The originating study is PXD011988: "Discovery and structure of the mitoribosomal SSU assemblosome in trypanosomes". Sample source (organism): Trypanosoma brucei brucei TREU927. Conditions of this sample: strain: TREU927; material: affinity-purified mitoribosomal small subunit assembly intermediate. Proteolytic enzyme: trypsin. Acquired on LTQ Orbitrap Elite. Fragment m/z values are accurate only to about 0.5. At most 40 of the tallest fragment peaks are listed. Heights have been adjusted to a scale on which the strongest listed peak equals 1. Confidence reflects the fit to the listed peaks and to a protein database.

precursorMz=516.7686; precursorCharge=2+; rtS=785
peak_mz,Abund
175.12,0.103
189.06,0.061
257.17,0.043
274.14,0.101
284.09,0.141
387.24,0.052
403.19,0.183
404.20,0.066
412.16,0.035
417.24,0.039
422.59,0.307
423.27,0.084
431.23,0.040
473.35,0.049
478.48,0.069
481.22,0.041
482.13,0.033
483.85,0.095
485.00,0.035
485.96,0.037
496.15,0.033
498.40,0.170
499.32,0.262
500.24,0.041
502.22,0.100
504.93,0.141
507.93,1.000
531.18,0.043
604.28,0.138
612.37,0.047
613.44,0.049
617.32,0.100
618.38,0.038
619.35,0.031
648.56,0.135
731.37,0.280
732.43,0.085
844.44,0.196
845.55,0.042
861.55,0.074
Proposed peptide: STINDVEVR
How sure: secure
Chemical formula: C42H73N13O17 | Matched intensity: 65% | Bond coverage: 7 of 8 | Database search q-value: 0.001 | From protein: RNA-editing substrate-binding complex 6 protein domain-containing protein (Tb11.02.5390, Q384R6) | Protein positions: 569-577 | Measured neutral mass: 1031.523 Da
Annotation:
mz,ion
175.12,y1
403.19,y3
502.22,y4
617.32,y5
731.37,y6
844.44,y7
422.59,y7++
473.35,y8++
189.06,b2
531.18,b5
257.17,y2-NH3
284.09,b3-H2O
612.37,b6-H2O
274.14,y2 or a3
507.93,precursor-H2O++
404.20,y3 iso1
618.38,y5 iso1
732.43,y6 iso1
845.55,y7 iso1